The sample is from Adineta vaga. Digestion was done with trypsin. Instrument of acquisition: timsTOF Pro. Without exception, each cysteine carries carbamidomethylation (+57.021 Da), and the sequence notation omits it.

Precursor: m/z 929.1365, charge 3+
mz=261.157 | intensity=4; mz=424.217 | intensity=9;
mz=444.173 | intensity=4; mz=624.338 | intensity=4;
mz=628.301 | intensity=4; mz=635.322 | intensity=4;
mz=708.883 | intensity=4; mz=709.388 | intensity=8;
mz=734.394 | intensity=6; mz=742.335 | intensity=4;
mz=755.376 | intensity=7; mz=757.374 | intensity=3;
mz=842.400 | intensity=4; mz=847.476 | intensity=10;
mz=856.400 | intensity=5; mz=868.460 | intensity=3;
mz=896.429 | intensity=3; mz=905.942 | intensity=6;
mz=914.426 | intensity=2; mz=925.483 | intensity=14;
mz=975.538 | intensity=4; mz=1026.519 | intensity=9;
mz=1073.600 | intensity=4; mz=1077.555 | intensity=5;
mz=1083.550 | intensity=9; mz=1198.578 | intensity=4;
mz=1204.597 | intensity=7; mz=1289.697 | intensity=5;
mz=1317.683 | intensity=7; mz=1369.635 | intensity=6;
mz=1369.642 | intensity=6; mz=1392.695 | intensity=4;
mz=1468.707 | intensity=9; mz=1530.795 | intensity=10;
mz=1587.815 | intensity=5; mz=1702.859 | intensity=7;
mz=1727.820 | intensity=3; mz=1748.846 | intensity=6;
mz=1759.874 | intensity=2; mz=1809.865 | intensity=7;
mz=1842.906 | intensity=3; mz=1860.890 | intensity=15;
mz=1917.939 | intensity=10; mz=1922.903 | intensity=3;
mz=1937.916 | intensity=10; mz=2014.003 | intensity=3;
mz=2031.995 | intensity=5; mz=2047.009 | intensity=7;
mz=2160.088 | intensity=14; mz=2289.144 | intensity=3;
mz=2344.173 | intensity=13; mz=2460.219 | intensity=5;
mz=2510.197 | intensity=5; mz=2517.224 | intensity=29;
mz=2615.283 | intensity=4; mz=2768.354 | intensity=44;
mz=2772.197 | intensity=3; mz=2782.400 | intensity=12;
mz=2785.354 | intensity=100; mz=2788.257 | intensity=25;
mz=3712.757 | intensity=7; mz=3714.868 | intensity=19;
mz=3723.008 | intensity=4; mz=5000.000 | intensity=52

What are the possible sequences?
* VIKDFMIQGGDIVNGDGTGLMSIYGGK - very high

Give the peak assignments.
1860.890 → b18
925.483 → y9
2344.173 → b23-H2O
847.476 → b7
1530.795 → b14
1917.939 → b19
424.217 → y4
1026.519 → y10
1083.550 → y11
1468.707 → y15
755.376 → y7
1317.683 → b12
1204.597 → b11
1702.859 → b16
734.394 → b6
1369.642 → y14
905.942 → y19^2
1289.697 → a12
1587.815 → b15
624.338 → y6
1198.578 → y12
708.883 → b13^2
975.538 → b8
261.157 → y3
628.301 → y13^2
868.460 → y8
2014.003 → b20-NH3
1842.906 → b18-H2O
1759.874 → b17
Apparently also in the isolation window: DGVGDGQLQAVYEHELPQIEQTFSK, 3+, precursor 930.12. Ions: b5 444.173, b8 742.335, y9 1077.555, y14 1748.846, y17 2047.009, y18 2160.088, y21 2460.219, y22 2517.224